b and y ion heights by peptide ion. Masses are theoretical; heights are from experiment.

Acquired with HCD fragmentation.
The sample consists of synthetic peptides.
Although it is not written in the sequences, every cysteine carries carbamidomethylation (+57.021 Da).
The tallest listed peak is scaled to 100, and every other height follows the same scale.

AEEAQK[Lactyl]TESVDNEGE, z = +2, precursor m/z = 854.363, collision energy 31
(148.06) 46 = y(1)+
(201.09) 80 = b(2)+
(205.08) 45 = y(2)+
(330.13) 100 = b(3)+
(334.12) 26 = y(3)+
(401.17) 15 = b(4)+
(529.23) 34 = b(5)+
(563.19) 10 = y(5)+
(654.28) 1 = y(11)++
(729.34) 77 = b(6)+
(749.29) 11 = y(7)+
(752.33) 19 = b(13)++
(830.39) 41 = b(7)+
(959.43) 22 = b(8)+
(979.39) 2 = y(9)+
(1046.46) 13 = b(9)+

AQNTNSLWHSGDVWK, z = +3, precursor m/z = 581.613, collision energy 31
(147.11) 53 = y(1)+
(200.10) 100 = b(2)+
(314.15) 28 = b(3)+
(333.19) 58 = y(2)+
(414.70) 9 = y(7)++
(415.19) 20 = b(4)+
(432.26) 9 = y(3)+
(507.74) 1 = y(8)++
(529.24) 2 = b(5)+
(547.29) 6 = y(4)+
(564.29) 30 = y(9)++
(607.80) 12 = y(10)++
(616.27) 4 = b(6)+
(656.29) 4 = b(12)++
(664.82) 2 = y(11)++
(691.34) 34 = y(6)+
(715.35) 21 = y(12)++
(729.35) 2 = b(7)+
(772.37) 38 = y(13)++
(828.40) 85 = y(7)+
(915.43) 1 = b(8)+
(1014.48) 18 = y(8)+
(1214.60) 16 = y(10)+
(1328.64) 6 = y(11)+

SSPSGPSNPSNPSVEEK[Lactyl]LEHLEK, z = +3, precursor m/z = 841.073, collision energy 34
(147.11) 32 = y(1)+
(175.07) 15 = b(2)+
(276.16) 17 = y(2)+
(359.16) 14 = b(4)+
(389.24) 31 = y(3)+
(526.30) 58 = y(4)+
(655.34) 50 = y(5)+
(755.39) 75 = y(12)++
(768.43) 40 = y(6)+
(811.36) 14 = b(9)+
(812.41) 21 = y(13)++
(904.46) 95 = y(15)++
(961.48) 14 = y(16)++
(968.54) 33 = y(7)+
(1004.99) 10 = y(17)++
(1053.52) 22 = y(18)++
(1082.03) 15 = y(19)++
(1097.58) 53 = y(8)+
(1226.63) 100 = y(9)+
(1325.69) 34 = y(10)+
(1412.73) 29 = y(11)+
(1509.78) 100 = y(12)+
(1807.91) 13 = y(15)+

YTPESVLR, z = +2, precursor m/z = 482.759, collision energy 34
(175.12) 34 = y(1)+
(265.12) 9 = b(2)+
(288.20) 7 = y(2)+
(350.70) 47 = y(6)++
(387.27) 3 = y(3)+
(401.23) 1 = y(7)++
(474.30) 58 = y(4)+
(603.35) 40 = y(5)+
(700.40) 100 = y(6)+
(801.45) 3 = y(7)+

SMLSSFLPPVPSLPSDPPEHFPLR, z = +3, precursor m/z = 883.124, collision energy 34
(175.12) 7 = y(1)+
(219.08) 15 = b(2)+
(288.20) 1 = y(2)+
(332.16) 7 = b(3)+
(385.26) 5 = y(3)+
(419.20) 2 = b(4)+
(448.24) 2 = y(7)++
(496.77) 15 = y(8)++
(532.32) 3 = y(4)+
(646.33) 5 = y(11)++
(653.30) 1 = b(6)+
(669.38) 8 = y(5)+
(702.87) 1 = y(12)++
(766.38) 1 = b(7)+
(794.91) 6 = y(14)++
(798.43) 2 = y(6)+
(895.48) 5 = y(7)+
(941.50) 35 = y(17)++
(992.53) 100 = y(8)+
(998.04) 1 = y(18)++
(1194.59) 1 = y(10)+
(1291.64) 17 = y(11)+
(1404.73) 1 = y(12)+
(1491.76) 1 = y(13)+
(1588.81) 12 = y(14)+
(1687.88) 1 = y(15)+
(1784.93) 1 = y(16)+

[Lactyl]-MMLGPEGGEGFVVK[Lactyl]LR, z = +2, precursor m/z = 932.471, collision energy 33
(175.12) 37 = y(1)+
(288.20) 20 = y(2)+
(488.32) 35 = y(3)+
(587.39) 24 = y(4)+
(680.37) 12 = y(12)++
(686.46) 19 = y(5)+
(708.88) 6 = y(13)++
(833.52) 11 = y(6)+
(890.55) 43 = y(7)+
(1019.59) 12 = y(8)+
(1076.61) 27 = y(9)+
(1133.63) 69 = y(10)+
(1262.67) 9 = y(11)+
(1359.73) 100 = y(12)+
(1416.75) 80 = y(13)+
(1529.83) 17 = y(14)+

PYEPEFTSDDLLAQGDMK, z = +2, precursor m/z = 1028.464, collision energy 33
(147.11) 15 = y(1)+
(261.12) 100 = b(2)+
(278.15) 27 = y(2)+
(390.17) 64 = b(3)+
(450.20) 28 = y(4)+
(487.22) 7 = b(4)+
(578.26) 28 = y(5)+
(616.26) 9 = b(5)+
(649.30) 46 = y(6)+
(762.38) 26 = y(7)+
(833.89) 16 = y(15)++
(875.47) 22 = y(8)+
(990.49) 19 = y(9)+
(1105.52) 18 = y(10)+
(1192.55) 33 = y(11)+
(1293.60) 38 = y(12)+
(1440.67) 18 = y(13)+
(1569.71) 8 = y(14)+
(1666.76) 49 = y(15)+